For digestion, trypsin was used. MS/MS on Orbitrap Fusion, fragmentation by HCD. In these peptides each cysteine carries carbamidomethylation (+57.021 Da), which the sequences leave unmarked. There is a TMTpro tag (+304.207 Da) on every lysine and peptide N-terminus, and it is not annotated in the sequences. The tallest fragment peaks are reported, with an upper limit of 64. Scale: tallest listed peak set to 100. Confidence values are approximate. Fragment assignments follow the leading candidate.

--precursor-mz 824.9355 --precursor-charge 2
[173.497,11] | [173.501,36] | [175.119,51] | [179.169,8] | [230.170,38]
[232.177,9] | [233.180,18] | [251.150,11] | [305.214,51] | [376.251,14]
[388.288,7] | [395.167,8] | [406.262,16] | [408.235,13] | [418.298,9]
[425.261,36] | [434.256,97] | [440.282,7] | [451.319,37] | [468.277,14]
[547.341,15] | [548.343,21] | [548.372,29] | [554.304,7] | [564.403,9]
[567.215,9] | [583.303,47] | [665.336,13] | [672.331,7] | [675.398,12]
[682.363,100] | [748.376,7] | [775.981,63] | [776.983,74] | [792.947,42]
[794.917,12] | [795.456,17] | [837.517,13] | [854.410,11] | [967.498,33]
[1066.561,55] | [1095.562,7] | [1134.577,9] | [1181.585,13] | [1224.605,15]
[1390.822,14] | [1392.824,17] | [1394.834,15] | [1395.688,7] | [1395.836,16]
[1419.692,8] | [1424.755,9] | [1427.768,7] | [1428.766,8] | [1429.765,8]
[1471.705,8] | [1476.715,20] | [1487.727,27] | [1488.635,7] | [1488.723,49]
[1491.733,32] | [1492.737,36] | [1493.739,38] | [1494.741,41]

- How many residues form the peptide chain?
  Peptide length = 11 residues.

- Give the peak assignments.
  175.119 [y1+]; 425.261 [y3+]; 554.304 [y4+]; 854.410 [y7+]; 1066.561 [y9+]; 1181.585 [y10+]; 468.277 [b1+]; 583.303 [b2+]; 795.456 [b4+]; 967.498 [b6+]; 1095.562 [b7+]; 1224.605 [b8+]; 408.235 [y3-NH3+]; 665.336 [y5-NH3+]; 672.331 [b9-H2O++]; 440.282 [a1+]; 395.167 [int(QEH)]; 305.214 [tag ion]

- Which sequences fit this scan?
  YDVIGDQEHLR, confident

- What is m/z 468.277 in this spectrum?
  The ion observed at m/z 468.277 is b1+. It represents the first residue (Y), charge 1+.

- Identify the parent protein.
  Rap1 GTPase-activating protein (Rap1gap, A0A8I5ZN32), residues 182 to 192.